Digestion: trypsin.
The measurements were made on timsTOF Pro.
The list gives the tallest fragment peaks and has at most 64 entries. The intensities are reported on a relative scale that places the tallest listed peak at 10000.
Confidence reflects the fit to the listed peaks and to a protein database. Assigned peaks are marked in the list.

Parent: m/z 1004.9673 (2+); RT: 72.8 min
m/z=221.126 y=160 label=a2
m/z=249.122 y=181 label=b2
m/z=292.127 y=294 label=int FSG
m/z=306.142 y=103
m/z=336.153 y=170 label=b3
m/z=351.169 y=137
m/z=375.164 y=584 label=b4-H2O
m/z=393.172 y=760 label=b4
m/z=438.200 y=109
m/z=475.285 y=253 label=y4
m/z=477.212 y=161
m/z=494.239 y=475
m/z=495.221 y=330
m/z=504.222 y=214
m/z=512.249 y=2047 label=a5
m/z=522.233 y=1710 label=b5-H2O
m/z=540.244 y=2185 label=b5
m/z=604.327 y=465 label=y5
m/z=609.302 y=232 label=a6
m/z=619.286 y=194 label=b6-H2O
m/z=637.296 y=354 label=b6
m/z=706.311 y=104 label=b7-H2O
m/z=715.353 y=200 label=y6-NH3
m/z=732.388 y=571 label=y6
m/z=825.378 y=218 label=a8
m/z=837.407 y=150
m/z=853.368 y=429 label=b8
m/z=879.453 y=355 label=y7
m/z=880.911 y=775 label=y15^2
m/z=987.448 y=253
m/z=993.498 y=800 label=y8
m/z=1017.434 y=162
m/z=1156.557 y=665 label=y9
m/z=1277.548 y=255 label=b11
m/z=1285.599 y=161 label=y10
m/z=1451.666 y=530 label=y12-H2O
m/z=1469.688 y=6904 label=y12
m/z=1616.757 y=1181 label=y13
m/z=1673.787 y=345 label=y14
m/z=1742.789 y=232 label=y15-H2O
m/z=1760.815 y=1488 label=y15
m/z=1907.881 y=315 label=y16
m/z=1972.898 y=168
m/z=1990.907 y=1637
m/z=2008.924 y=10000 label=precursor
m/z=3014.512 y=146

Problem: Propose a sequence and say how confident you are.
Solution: TFSGFPSEYNFQENLTK (near certain, 99%)